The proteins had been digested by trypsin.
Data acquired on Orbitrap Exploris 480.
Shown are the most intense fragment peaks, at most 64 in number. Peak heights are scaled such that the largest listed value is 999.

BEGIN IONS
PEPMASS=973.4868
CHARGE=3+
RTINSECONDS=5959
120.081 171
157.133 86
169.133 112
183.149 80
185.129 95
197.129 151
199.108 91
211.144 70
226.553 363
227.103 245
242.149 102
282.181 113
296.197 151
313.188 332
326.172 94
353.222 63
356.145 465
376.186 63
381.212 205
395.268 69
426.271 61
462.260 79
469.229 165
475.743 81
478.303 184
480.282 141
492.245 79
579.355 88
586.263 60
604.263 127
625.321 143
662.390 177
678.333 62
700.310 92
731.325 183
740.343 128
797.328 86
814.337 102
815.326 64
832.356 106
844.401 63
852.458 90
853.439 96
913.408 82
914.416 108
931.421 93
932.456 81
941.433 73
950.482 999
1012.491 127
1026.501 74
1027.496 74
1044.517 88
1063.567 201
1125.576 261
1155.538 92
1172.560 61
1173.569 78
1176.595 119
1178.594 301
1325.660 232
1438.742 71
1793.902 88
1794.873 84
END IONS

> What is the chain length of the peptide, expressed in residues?
27 amino acid residues.

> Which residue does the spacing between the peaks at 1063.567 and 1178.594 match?
The match is aspartate (D): gap 115.027, residue mass 115.027.

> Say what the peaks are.
462.26 [y4] | 625.32 [y5 +Y] | 740.34 [y6 +D] | 853.44 [y7 +L] | 950.48 [y8 +P] | 475.74 [y8++] | 1063.57 [y9 +L] | 1178.59 [y10 +D] | 1325.66 [y11 +F] | 1438.74 [y12 +L] | 1793.90 [y15 +PEE] | 185.13 [b2 +AI] | 313.19 [b3 +Q] | 426.27 [b4 +I] | 852.46 [b10] | 1012.49 [b11 +C[+57.0215]] | 1125.58 [b12 +L] | 157.13 [a2] | 183.15 [internal-LP-CO] | 199.11 [internal-PE-CO] | 211.14 [internal-LP] | 227.10 [internal-PE] | 242.15 [internal-IQ] | 326.17 [internal-DLP] | 356.15 [internal-PEE] | 376.19 [internal-LFD] | 469.23 [internal-LPEE] | 586.26 [internal-PSGAC[+57.0215]L] | 604.26 [internal-PLDYD] | 731.33 [internal-PEELFD] | 120.08 [Imm-F]

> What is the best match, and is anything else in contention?
#1 AIQIGGPSGAC[+57.0215]LPEELFDLPLDYDSLK - 0.99

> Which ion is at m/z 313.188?
At m/z 313.188: b3, corresponding to the first 3 residues (AIQ), charge 1+.

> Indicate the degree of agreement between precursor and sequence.
Error in ppm: -1.1 (calculated m/z 973.4879).

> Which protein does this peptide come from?
4Fe-4S dicluster domain-containing protein (CBS1_01715, A0ABX5QUE9), residues 420 to 446.

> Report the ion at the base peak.
The ion at m/z 950.482 is y8, corresponding to the last 8 residues (PLDYDSLK), charge 1+.